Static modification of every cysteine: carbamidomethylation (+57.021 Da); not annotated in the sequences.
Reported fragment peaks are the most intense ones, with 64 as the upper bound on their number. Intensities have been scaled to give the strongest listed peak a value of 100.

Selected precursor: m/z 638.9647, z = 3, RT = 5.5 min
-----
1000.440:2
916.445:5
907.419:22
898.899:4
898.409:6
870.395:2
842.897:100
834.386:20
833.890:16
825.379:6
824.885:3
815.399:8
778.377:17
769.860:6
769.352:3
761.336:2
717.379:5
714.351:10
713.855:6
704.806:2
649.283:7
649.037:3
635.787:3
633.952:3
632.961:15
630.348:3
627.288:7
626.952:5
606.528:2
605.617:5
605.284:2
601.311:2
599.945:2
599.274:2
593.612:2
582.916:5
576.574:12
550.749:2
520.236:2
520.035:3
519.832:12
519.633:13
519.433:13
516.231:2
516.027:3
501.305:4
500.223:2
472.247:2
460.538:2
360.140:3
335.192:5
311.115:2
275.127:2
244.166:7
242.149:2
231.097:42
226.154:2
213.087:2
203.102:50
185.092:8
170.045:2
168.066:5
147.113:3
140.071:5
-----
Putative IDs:
- TEEERPQETTNQHSTK	0.99
Molecular formula: C76H123N25O33
Precursor error: +0.4 ppm
Bonds covered: 11 of 15
Source protein: Pre-mRNA cleavage complex 2 protein Pcf11 (PCF11, O94913)
Organism: Homo sapiens
Residues whose order the peaks leave open: R5-Q7, N11-Q12, S14-T15
Fragment annotation:
-----
1000.440:2 unassigned
916.445:5 y8
907.419:22 y15++
898.899:4 y15-NH3++
898.409:6 y15-H2O++
870.395:2 b7
842.897:100 y14++
834.386:20 y14-NH3++
833.890:16 y14-H2O++
825.379:6 unassigned
824.885:3 unassigned
815.399:8 y7
778.377:17 y13++
769.860:6 y13-NH3++
769.352:3 unassigned
761.336:2 unassigned
717.379:5 unassigned
714.351:10 y6
713.855:6 y12++
704.806:2 unassigned
649.283:7 b11-H2O++
649.037:3 unassigned
635.787:3 unassigned
633.952:3 unassigned
632.961:15 p-H2O+++
630.348:3 unassigned
627.288:7 y11-NH3++
626.952:5 unassigned
606.528:2 unassigned
605.617:5 unassigned
605.284:2 y15+++
601.311:2 unassigned
599.945:2 unassigned
599.274:2 unassigned
593.612:2 unassigned
582.916:5 unassigned
576.574:12 unassigned
550.749:2 b9++
520.236:2 unassigned
520.035:3 unassigned
519.832:12 unassigned
519.633:13 unassigned
519.433:13 unassigned
516.231:2 unassigned
516.027:3 unassigned
501.305:4 unassigned
500.223:2 b8++
472.247:2 y4
460.538:2 unassigned
360.140:3 b3
335.192:5 y3
311.115:2 unassigned
275.127:2 unassigned
244.166:7 unassigned
242.149:2 unassigned
231.097:42 b2
226.154:2 unassigned
213.087:2 b2-H2O
203.102:50 a2
185.092:8 unassigned
170.045:2 unassigned
168.066:5 unassigned
147.113:3 y1
140.071:5 unassigned
-----

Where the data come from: The sample was prepared from Homo sapiens. The sample: strain: U2OS; treatment: hydroxyurea; time: 2 h; extract: His10-SUMO-2 conjugate purification (denaturing). The proteins had been digested by trypsin. Fragmentation was done with HCD.